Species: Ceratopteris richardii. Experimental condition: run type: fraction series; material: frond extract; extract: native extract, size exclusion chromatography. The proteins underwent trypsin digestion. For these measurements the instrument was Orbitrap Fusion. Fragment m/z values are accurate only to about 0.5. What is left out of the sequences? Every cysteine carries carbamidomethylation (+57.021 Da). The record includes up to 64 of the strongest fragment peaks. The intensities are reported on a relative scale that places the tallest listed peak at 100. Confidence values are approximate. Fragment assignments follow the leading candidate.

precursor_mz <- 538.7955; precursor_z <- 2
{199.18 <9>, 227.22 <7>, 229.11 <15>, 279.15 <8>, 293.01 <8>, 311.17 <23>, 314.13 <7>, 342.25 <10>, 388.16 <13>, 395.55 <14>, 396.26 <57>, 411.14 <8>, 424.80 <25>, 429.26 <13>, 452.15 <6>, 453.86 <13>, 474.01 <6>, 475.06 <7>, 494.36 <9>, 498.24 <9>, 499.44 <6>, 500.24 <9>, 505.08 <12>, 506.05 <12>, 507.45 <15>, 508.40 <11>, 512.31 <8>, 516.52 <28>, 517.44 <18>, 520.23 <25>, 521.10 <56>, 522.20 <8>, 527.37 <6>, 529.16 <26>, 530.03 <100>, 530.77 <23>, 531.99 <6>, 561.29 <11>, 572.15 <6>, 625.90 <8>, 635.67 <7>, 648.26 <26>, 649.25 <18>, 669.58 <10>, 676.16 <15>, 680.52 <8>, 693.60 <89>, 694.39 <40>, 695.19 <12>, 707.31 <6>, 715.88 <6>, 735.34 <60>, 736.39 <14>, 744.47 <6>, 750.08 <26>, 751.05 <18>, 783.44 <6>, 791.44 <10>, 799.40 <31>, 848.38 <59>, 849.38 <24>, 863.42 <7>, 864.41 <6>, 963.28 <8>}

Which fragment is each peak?
530.03: prec-H2O^2; 735.34: y7; 848.38: y8; 648.26: y6; 424.80: y8^2; 849.38: y8+i; 229.11: b2; 736.39: y7+i; 429.26: b4; 561.29: y5; 342.25: b3; 498.24: b5-H2O; 411.14: b4-H2O; 314.13: a3; 744.47: b7

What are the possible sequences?
LDISSIDVSK
Certainty: 99%
Alternatives: none

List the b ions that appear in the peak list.
b2, b3, b4 and b7.

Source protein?
60S ribosomal protein L6 (KP509_29G021300, A0A8T2R777), residues 144 to 153.

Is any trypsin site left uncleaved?
No, none.

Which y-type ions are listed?
y5, y6, y7 and y8.